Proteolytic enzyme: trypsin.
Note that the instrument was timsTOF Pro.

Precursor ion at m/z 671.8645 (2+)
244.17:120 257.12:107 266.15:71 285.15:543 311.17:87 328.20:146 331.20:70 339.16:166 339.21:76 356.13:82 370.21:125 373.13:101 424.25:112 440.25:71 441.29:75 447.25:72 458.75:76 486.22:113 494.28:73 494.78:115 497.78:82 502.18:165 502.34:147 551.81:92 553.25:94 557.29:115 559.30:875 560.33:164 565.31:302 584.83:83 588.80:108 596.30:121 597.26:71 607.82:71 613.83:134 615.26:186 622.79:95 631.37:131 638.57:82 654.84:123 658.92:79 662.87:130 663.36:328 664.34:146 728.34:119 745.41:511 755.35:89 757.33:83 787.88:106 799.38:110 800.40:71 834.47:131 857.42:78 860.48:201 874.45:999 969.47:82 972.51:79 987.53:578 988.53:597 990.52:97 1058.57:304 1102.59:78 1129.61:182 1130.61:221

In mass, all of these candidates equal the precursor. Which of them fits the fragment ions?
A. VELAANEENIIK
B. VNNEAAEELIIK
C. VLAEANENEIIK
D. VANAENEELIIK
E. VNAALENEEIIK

Answer: E, VNAALENEEIIK.

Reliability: 99%
Peaks accounted for:
* 874.45 = y7
* 988.53 = y8 isotope
* 987.53 = y8
* 285.15 = b3
* 745.41 = y6
* 663.36 = p-NH3++
* 1058.57 = y9
* 565.31 = y10++
* 1130.61 = y10 isotope
* 1129.61 = y10
* 339.16 = b4-NH3
* 502.18 = internal ENEE
* 631.37 = y5
* 662.87 = p-H2O++
* 486.22 = internal LENE
* 257.12 = internal NAA
* 857.42 = y7-NH3
* 494.28 = y8++